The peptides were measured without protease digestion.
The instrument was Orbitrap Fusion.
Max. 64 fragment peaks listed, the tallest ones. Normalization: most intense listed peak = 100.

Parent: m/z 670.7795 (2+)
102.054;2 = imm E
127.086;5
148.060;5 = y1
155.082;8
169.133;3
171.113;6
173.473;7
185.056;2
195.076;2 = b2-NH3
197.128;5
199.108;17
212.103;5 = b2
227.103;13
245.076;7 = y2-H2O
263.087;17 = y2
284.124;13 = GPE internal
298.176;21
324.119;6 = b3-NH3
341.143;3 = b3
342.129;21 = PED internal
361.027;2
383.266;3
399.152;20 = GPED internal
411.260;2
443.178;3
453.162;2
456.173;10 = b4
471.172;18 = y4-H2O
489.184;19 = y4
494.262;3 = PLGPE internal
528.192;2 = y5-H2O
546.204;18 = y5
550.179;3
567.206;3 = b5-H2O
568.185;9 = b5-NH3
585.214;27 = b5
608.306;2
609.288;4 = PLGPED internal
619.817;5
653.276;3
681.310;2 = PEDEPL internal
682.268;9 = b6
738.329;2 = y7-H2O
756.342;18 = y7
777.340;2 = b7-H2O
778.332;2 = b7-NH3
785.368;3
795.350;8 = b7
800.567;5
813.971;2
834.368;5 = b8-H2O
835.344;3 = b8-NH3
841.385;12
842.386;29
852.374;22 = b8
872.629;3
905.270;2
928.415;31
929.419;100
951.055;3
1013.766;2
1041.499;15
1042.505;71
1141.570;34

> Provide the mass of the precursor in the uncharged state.
1339.544 Da = 2 × (m/z − 1.00728).

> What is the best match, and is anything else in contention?
1. NPEDEPLGPEDE, 0.99

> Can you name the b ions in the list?
b2, b3, b4, b5, b6, b7 and b8.

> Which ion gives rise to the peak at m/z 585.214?
mz=585.214; ion=b5; description=the first 5 residues (NPEDE), charge 1+

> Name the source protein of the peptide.
B-lymphocyte antigen CD19 (CD19, P15391), residues 441 to 452.